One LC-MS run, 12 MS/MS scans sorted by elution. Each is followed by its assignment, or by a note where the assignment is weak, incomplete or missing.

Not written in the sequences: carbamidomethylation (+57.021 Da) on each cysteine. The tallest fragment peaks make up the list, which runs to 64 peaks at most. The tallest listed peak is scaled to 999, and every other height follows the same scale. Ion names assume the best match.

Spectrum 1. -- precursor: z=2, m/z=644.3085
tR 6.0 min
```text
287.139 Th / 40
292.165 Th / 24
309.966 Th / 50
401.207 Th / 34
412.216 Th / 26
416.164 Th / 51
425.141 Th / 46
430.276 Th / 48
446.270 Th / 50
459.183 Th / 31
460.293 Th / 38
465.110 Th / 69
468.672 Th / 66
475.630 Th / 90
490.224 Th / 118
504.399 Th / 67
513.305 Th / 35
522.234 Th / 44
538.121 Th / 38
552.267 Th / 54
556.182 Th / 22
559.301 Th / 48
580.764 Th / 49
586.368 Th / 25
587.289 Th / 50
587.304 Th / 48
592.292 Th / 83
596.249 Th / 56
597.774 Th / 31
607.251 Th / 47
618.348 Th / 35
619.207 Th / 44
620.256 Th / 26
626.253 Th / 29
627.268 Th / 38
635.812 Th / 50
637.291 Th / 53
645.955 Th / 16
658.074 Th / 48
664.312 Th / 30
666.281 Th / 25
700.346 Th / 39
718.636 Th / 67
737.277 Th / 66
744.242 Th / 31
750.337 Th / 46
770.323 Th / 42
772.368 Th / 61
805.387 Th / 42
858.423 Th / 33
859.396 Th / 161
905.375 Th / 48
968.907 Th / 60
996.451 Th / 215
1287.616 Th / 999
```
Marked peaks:
precursor: 1287.616
y9: 996.451
y8: 859.396
y9-NH3++: 490.224
y7: 772.368
b5: 587.289
a5: 559.301
y2-NH3: 287.139
y3: 401.207
b2: 292.165
Proposed peptides:
1) KYHSAN(+0.98)GQPER: moderate, 65%
2) KYHSANGQ(+0.98)PER: very weak, 30%
Source protein: Acetylornithine aminotransferase 2 (argD2, Q9A652)
Species: Caulobacter vibrioides

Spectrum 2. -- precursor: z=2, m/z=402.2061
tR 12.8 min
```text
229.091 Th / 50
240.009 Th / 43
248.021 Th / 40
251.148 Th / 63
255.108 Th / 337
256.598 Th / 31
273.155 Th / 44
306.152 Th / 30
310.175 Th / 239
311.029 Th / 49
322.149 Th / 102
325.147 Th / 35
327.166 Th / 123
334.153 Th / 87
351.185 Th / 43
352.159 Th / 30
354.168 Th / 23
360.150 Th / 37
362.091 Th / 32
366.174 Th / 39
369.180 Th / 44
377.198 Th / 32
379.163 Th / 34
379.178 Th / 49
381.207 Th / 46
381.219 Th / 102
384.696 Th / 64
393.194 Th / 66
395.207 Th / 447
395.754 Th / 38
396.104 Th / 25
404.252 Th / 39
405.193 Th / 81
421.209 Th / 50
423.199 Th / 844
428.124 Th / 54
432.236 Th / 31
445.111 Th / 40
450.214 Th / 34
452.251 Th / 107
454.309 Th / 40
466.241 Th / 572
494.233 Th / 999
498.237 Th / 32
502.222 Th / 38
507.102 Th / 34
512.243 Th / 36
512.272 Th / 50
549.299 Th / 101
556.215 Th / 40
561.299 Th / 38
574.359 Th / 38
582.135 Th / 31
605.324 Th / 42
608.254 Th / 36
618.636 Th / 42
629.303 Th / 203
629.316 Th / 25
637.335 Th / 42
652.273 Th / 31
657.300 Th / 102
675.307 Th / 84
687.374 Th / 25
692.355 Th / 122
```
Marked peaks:
b6: 494.233
b5: 423.199
a6: 466.241
b3: 255.108
y2: 310.175
a7: 629.303
y4: 452.251
y3: 381.219
b7: 657.300
y5: 549.299
b4-H2O: 334.153
b5-H2O: 405.193
precursor-H2O++: 393.194
b4: 352.159
Proposed peptides:
1) QGS(-18.01)PAAYK: moderate, 70%

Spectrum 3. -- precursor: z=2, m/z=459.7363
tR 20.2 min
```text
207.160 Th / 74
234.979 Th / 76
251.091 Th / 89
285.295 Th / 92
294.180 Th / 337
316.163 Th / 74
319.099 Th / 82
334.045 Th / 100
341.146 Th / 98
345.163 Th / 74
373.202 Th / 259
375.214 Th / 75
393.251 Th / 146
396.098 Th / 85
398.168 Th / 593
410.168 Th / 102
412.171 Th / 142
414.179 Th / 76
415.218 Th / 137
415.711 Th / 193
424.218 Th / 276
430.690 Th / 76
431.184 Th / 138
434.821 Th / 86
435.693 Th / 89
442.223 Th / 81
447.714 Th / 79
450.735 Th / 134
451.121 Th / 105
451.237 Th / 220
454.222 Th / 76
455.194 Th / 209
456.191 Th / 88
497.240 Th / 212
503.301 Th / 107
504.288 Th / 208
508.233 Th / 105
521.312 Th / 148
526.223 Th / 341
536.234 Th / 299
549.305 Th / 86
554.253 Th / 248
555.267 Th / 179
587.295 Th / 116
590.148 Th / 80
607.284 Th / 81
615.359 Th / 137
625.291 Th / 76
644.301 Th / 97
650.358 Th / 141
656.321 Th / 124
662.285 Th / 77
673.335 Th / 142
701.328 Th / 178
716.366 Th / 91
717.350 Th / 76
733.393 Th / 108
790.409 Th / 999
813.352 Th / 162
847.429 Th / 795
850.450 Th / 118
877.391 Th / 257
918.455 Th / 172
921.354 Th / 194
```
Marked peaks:
y7: 790.409
y8: 847.429
b5: 398.168
b6: 526.223
y2: 294.180
y8++: 424.218
y4-NH3: 504.288
y8-NH3++: 415.711
y4: 521.312
y3: 393.251
y5: 650.358
y8-H2O++: 415.218
precursor-H2O++: 450.735
y6: 733.393
y4-H2O: 503.301
int T(-18.01)EQ: 341.146
y6-NH3: 716.366
b7-H2O: 607.284
b7: 625.291
Proposed peptides:
1) AGGT(-18.01)EQVFK: strong, 85%
Chemical formula: C41H63N11O13
Backbone bonds with an ion: 7 of 8
Source protein: Acylamino-acid-releasing enzyme (CCNA_02065, A0A0H3C9P9)
Species: Caulobacter vibrioides

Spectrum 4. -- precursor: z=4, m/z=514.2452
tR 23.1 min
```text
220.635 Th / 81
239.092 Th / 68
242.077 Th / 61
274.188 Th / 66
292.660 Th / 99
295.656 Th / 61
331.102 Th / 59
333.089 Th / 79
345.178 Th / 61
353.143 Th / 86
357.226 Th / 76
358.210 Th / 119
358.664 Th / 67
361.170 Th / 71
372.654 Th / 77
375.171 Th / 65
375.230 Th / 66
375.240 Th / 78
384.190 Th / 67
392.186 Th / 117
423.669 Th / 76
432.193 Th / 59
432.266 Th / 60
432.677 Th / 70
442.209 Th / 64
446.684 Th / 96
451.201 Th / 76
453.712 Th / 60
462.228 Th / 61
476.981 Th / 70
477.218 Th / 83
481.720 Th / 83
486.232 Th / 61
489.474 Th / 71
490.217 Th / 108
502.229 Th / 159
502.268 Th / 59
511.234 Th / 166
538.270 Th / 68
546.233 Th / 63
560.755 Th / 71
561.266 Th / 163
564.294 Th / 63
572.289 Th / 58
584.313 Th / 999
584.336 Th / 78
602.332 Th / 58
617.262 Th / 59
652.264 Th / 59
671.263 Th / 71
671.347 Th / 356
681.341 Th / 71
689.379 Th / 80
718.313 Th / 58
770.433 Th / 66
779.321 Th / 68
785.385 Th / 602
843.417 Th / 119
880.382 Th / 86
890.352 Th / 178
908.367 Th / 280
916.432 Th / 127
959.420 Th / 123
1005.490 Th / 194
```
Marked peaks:
y6-H2O: 584.313
y8-H2O: 785.385
y7-H2O: 671.347
b8: 908.367
b8-H2O: 890.352
b9++: 511.234
b9-H2O++: 502.229
y9-H2O: 916.432
y3-NH3: 358.210
y6-H2O++: 292.660
int HTHT: 477.218
b3: 333.089
y3-H2O: 357.226
b10++: 560.755
y2: 274.188
y3: 375.230
y7++: 345.178
int VMNS: 432.193
b6-H2O: 652.264
b13-NH3++: 718.313
y6: 602.332
Proposed peptides:
1) DGCVHTHTLVMNSST(-18.01)GTVR: very weak, 15%
2) DGCVHTHTLVMNSS(-18.01)TGTVR: very weak, 10%
3) DGCVHTHTLVMNSSTGT(-18.01)VR: very weak, 10%

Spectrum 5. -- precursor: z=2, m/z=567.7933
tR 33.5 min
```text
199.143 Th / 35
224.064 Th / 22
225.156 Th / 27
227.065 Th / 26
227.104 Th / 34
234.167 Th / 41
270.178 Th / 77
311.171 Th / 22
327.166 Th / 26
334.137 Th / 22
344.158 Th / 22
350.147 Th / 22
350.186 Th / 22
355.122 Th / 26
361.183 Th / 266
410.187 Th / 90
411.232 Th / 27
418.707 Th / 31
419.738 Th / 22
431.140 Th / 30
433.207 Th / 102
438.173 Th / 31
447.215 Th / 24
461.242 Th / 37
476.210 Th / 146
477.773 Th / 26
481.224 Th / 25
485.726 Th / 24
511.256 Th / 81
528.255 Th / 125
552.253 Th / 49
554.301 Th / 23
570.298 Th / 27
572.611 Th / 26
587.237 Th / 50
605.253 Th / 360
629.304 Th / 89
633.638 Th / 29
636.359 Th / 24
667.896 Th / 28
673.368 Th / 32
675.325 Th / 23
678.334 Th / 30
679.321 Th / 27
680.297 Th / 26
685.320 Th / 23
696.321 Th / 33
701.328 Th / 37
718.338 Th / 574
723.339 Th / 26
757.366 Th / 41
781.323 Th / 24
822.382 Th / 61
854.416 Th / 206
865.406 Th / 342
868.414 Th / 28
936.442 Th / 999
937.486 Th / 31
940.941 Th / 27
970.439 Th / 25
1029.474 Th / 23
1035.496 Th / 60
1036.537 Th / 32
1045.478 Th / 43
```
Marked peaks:
y8: 936.442
y6: 718.338
y5: 605.253
y7: 865.406
y3: 361.183
y4: 476.210
y7++: 433.207
b3: 270.178
y5-H2O: 587.237
int AFLE: 461.242
b2: 199.143
int EDGE: 431.140
y3-NH3: 344.158
Proposed peptides:
1) VVAFLEDGER: very strong, 99%
Chemical formula: C50H79N13O17
Backbone bonds with an ion: 6 of 9
Source protein: Chaperone protein DnaK (dnaK, P20442)
Species: Caulobacter vibrioides

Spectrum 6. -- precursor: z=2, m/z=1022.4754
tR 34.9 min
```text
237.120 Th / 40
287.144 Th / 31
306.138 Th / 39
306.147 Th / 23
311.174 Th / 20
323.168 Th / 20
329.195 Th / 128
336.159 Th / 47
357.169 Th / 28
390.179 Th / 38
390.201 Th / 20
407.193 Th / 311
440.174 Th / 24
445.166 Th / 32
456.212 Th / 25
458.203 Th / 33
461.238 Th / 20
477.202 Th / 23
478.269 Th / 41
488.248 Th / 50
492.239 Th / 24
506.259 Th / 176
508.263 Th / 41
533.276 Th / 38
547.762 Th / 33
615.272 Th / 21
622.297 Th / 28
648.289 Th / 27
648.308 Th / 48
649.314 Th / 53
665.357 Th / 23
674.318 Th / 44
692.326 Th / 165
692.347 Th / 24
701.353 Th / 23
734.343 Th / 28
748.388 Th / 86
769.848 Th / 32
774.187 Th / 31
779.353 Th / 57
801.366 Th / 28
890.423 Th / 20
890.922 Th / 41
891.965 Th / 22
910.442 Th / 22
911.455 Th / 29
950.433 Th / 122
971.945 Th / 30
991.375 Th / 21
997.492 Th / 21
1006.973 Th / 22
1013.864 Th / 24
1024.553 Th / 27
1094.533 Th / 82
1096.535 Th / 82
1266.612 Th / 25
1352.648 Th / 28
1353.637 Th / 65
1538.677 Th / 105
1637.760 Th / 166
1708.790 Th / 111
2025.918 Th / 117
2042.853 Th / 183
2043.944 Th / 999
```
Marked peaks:
precursor: 2043.944
b4: 407.193
b5: 506.259
y16: 1637.760
b7: 692.326
y3: 329.195
b10: 950.433
y17: 1708.790
y15: 1538.677
y10: 1094.533
b8: 779.353
b5-H2O: 488.248
y6: 648.308
b3: 336.159
b7-H2O: 674.318
a5: 478.269
y18++ 13C: 890.922
a2: 237.120
y5: 533.276
y10++: 547.762
y15++: 769.848
y19++: 971.945
y13: 1352.648
int YAA: 306.147
y8: 910.442
y9: 997.492
y18++: 890.423
Proposed peptides:
1) TYAAVN(+0.98)ASGNPSYVDGFGPR: strong, 95%
Chemical formula: C90H130N24O31
Backbone bonds with an ion: 13 of 19
Source protein: Acetylornithine aminotransferase 2 (argD2, Q9A652)
Species: Caulobacter vibrioides

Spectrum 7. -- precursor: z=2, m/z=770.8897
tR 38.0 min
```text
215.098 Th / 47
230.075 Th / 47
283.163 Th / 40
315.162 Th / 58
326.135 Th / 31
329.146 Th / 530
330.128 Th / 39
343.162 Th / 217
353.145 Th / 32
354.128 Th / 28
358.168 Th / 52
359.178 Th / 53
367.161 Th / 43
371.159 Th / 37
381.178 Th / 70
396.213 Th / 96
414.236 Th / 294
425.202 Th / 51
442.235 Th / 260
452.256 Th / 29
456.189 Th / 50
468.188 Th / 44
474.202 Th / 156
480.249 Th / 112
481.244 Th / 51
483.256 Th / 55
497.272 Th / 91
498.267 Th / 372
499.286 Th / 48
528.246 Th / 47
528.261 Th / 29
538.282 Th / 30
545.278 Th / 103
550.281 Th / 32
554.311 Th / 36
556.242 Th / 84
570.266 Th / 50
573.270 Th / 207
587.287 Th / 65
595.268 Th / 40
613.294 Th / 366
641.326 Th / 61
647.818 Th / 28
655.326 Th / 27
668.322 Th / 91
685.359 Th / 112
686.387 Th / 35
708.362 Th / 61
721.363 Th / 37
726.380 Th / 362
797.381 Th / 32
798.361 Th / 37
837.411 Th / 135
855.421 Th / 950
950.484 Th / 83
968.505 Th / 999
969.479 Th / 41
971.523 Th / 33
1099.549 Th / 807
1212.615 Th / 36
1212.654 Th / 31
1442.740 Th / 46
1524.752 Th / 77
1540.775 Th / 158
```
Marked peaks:
y9: 968.505
y8: 855.421
y10: 1099.549
b3: 329.146
y5: 498.267
y6: 613.294
y7: 726.380
a4: 414.236
b4: 442.235
int DNL: 343.162
b5: 573.270
precursor: 1540.775
int DNLM: 474.202
y8-H2O: 837.411
a5: 545.278
b5-NH3: 556.242
y9-H2O: 950.484
y7-H2O: 708.362
y5-NH3: 481.244
b4-NH3: 425.202
int DN: 230.075
b7-NH3: 798.361
y10++: 550.281
int DGT(-18.01)P: 353.145
b7-H2O: 797.381
y12-NH3++: 655.326
Proposed peptides:
1) VDNLMIELDGT(-18.01)PNK: strong, 85%
Chemical formula: C66H109N17O23S
Backbone bonds with an ion: 7 of 13
Source protein: Enolase (eno, B8GW68)
Species: Caulobacter vibrioides

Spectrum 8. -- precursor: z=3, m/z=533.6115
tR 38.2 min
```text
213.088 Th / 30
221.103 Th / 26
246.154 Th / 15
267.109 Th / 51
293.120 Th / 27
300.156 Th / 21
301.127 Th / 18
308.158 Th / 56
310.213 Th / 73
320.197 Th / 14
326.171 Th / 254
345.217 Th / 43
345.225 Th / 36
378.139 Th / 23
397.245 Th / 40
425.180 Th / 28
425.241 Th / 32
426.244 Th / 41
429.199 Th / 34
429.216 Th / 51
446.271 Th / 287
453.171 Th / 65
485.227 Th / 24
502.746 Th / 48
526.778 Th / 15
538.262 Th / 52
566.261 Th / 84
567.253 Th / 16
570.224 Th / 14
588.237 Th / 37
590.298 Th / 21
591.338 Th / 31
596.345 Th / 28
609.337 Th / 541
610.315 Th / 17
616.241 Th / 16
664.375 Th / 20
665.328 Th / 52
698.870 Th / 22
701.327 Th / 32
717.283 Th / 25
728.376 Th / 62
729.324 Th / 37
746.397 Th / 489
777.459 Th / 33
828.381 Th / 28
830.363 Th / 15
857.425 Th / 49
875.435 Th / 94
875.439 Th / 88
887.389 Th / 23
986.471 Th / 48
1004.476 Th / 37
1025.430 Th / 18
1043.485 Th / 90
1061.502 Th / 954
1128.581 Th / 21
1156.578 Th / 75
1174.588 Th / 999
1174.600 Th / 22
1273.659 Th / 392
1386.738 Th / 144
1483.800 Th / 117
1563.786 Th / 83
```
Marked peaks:
y10: 1174.588
y9: 1061.502
y5: 609.337
y6: 746.397
y11: 1273.659
y4: 446.271
b3: 326.171
y12: 1386.738
y13: 1483.800
y7: 875.435
y9-H2O: 1043.485
y10-H2O: 1156.578
int PLV: 310.213
int GEEH: 453.171
y6-H2O: 728.376
b3-H2O: 308.158
y7-H2O++: 429.216
int EH: 267.109
y7-H2O: 857.425
y8-H2O: 986.471
y8++: 502.746
a4: 397.245
y8: 1004.476
y3: 345.225
int IGEE: 429.199
b4: 425.241
b2: 213.088
int IGE: 300.156
y2: 246.154
Proposed peptides:
1) DPLVIGEEHYTVAR: very strong, 99%
Chemical formula: C71H111N19O23
Backbone bonds with an ion: 12 of 13
Source protein: ATP synthase subunit beta (atpD, Q9A2V9)
Species: Caulobacter vibrioides

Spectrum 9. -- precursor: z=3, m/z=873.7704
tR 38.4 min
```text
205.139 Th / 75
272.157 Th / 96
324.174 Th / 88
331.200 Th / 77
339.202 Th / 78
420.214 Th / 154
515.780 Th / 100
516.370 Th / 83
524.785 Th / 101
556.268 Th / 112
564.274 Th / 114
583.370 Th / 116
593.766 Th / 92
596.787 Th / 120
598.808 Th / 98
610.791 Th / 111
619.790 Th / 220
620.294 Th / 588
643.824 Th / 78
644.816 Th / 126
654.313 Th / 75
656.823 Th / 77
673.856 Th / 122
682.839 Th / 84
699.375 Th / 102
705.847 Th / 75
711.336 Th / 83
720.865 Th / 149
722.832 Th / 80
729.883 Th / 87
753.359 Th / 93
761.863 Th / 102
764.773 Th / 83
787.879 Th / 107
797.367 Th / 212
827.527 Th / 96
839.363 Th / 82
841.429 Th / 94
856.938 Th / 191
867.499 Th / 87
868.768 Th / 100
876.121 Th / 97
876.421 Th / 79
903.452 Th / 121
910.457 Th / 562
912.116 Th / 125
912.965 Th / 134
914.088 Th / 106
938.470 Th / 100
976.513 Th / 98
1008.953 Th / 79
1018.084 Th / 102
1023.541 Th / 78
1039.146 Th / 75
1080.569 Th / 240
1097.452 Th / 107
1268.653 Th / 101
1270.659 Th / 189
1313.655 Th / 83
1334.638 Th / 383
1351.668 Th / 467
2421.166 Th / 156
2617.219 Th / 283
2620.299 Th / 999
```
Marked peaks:
y8: 910.457
b14: 1351.668
b14-NH3: 1334.638
y10: 1080.569
b13++: 619.790
y7: 797.367
y4: 420.214
b19-NH3++: 903.452
b13-H2O++: 610.791
b16-NH3++: 761.863
y12: 1268.653
b10: 938.470
b20++: 976.513
y16++: 841.429
y13-NH3++: 682.839
b15-NH3++: 711.336
y9: 1023.541
Proposed peptides:
1) AKPGDLANNGN(+0.98)GQISTGIIEFTTDGK: moderate, 70%
2) AKPGDLANNGNGQ(+0.98)ISTGIIEFTTDGK: very weak, 10%
3) AKPGDLANN(+0.98)GNGQISTGIIEFTTDGK: very weak, 5%
Source protein: Flagellar hook protein FlgE (flgE, P35806)
Species: Caulobacter vibrioides

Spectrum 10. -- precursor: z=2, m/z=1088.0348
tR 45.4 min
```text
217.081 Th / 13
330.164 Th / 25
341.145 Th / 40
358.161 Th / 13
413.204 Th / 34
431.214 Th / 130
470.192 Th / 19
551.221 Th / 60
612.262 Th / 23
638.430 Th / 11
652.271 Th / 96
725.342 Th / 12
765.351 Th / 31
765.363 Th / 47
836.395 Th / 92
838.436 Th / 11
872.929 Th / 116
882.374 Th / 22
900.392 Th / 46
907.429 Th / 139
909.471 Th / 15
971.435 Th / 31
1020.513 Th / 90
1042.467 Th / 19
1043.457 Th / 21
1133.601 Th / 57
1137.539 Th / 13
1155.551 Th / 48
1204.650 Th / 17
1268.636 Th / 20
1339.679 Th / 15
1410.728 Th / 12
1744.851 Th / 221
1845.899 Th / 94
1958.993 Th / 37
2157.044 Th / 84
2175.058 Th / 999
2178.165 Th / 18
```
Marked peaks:
precursor: 2175.058
y16: 1744.851
y8: 907.429
b4: 431.214
y16++: 872.929
y5: 652.271
y17: 1845.899
y7: 836.395
y9: 1020.513
y4: 551.221
y10: 1133.601
b11: 1155.551
b8: 900.392
int PDQ: 341.145
y18: 1958.993
b4-H2O: 413.204
b9: 971.435
y6: 765.351
b3: 330.164
int PDQEAA: 612.262
b8-H2O: 882.374
b12: 1268.636
b10: 1042.467
b13: 1339.679
b11-H2O: 1137.539
b2: 217.081
Proposed peptides:
1) TDLTPDQEAALLAALTDTCR: very strong, 99%
Chemical formula: C90H151N25O35S
Backbone bonds with an ion: 12 of 19
Source protein: YbjN domain-containing protein (CCNA_00867, A0A0H3C5S4)
Species: Caulobacter vibrioides

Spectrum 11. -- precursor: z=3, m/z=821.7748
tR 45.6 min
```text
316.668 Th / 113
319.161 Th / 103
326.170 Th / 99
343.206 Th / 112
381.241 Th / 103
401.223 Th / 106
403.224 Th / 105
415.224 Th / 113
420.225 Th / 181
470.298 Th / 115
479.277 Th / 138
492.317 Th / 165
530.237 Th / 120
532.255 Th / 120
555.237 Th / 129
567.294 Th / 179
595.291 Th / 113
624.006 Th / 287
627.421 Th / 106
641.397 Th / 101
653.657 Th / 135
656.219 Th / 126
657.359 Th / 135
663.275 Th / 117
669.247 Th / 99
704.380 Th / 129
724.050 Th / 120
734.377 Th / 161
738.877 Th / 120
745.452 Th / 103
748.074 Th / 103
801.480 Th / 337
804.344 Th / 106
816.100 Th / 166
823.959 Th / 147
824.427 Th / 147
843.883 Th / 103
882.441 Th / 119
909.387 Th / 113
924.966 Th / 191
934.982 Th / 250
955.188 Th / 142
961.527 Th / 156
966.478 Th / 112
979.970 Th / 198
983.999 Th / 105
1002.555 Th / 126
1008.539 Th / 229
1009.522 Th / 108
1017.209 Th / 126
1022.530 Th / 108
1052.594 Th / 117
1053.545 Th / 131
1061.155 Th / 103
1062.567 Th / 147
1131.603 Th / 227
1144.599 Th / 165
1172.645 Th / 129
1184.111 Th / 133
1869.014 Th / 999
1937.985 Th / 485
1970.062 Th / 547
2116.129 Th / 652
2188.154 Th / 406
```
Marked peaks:
precursor-NH3+++: 816.100
y18-H2O++: 1053.545
y10: 1172.645
b18-H2O++: 1022.530
Proposed peptides:
1) LLLRFYDPQ(+0.98)SGCILLDGVNLR: very weak, 15%
2) LLLRFYDPQSGCILLDGVN(+0.98)LR: very weak, 15%
3) LLLRFYDPQSGCILLDGVNLR via the M+1 peak: very weak, 10%

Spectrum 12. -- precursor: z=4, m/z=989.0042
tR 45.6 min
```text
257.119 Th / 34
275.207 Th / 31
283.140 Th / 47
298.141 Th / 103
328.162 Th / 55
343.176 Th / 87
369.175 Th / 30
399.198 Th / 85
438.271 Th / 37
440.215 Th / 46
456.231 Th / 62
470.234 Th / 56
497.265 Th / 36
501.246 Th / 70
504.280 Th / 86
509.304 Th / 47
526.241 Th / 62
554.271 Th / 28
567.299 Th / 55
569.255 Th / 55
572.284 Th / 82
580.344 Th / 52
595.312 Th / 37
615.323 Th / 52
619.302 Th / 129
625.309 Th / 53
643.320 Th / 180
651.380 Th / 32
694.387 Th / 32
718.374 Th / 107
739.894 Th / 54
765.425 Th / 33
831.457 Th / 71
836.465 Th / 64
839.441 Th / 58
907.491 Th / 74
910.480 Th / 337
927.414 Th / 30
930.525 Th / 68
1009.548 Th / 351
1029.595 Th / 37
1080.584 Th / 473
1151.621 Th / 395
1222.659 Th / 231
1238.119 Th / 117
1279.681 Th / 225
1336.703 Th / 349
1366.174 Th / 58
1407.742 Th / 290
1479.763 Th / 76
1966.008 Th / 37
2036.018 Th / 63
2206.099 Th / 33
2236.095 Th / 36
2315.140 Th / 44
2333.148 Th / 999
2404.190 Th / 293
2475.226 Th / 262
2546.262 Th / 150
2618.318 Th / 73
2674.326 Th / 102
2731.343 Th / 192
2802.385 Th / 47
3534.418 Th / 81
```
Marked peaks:
y22: 2333.148
b12: 1080.584
b13: 1151.621
b11: 1009.548
b16: 1336.703
b10: 910.480
y23: 2404.190
b17: 1407.742
y24: 2475.226
b14: 1222.659
b15: 1279.681
y28: 2731.343
b7: 643.320
y25: 2546.262
y6: 619.302
y24++: 1238.119
y7: 718.374
int PAE: 298.141
y27: 2674.326
b3: 343.176
y5: 504.280
b6: 572.284
y8: 831.457
b5: 501.246
y9: 930.525
y19: 2036.018
y28++: 1366.174
b9: 839.441
int PAEAAE: 569.255
b7-H2O: 625.309
a7: 615.323
y29: 2802.385
int PAEAA: 440.215
y22-H2O: 2315.140
y10: 1029.595
int PVAVA: 438.271
y21: 2236.095
y2: 275.207
int APAE: 369.175
b6-H2O: 554.271
Proposed peptides:
1) WGVSAAAPVAVAAAGGAAAAPAEAAEEQTEFTVVLVDGGDKK: strong, 90%
Chemical formula: C174H274N46O59
Backbone bonds with an ion: 25 of 41

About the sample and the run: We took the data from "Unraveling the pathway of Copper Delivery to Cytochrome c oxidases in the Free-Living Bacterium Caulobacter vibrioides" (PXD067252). The sample material stems from Caulobacter vibrioides NA1000. Sample conditions: strain: NA1000; material: whole cells. The sample was digested using trypsin. The peptides were measured on timsTOF Pro.